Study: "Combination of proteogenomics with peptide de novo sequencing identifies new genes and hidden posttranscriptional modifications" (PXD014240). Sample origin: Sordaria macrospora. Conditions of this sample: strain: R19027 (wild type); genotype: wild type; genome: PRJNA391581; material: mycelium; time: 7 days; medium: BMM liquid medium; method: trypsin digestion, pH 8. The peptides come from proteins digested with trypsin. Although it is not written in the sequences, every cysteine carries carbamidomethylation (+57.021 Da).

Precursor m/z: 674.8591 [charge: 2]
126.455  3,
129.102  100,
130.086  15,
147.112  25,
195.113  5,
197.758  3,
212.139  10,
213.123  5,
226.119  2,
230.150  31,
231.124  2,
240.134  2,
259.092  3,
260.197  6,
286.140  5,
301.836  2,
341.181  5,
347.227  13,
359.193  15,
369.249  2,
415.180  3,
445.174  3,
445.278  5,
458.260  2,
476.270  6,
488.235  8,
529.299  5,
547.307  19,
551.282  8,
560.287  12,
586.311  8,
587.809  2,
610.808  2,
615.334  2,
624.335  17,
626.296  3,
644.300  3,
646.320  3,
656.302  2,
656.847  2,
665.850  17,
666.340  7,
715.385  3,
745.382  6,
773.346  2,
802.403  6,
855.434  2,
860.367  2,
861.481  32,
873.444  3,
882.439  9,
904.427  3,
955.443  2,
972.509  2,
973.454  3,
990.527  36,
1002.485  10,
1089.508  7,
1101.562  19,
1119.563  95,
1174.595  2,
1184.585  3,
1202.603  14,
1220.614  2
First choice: TKEEWKAESLK (high)
Mods: none
Chemical formula: C60H97N15O20
Calculated mass: 1347.7034 Da
Mass error: +0.2 ppm
Intensity explained: 86%
Bonds covered: 9 of 10
From protein: Large ribosomal subunit protein uL18 C-terminal eukaryotes domain-containing protein (SMACR_05557, A0A8S8ZYM3)
Peak assignments: 147.112 = y1 +K, 260.197 = y2 +L, 347.227 = y3 +S, 476.270 = y4 +E, 547.307 = y5 +A, 861.481 = y7 +WK, 990.527 = y8 +E, 1119.563 = y9 +E, 560.287 = y9(2+), 624.335 = y10(2+) +K, 230.150 = b2 +TK, 359.193 = b3 +E, 488.235 = b4 +E, 802.403 = b6 +WK, 873.444 = b7 +A, 1002.485 = b8 +E, 1089.508 = b9 +S, 1202.603 = b10 +L, 129.102 = y1-H2O, 130.086 = y1-NH3, 458.260 = y4-H2O, 529.299 = y5-H2O, 972.509 = y8-H2O, 1101.562 = y9-H2O, 551.282 = y9-H2O(2+), 615.334 = y10-H2O(2+), 212.139 = b2-H2O, 213.123 = b2-NH3, 341.181 = b3-H2O, 656.302 = b5-H2O, 855.434 = b7-H2O, 1184.585 = b10-H2O, 665.850 = parent-H2O(2+), 666.340 = parent-NH3(2+), 259.092 = EE internal, 445.174 = EEW internal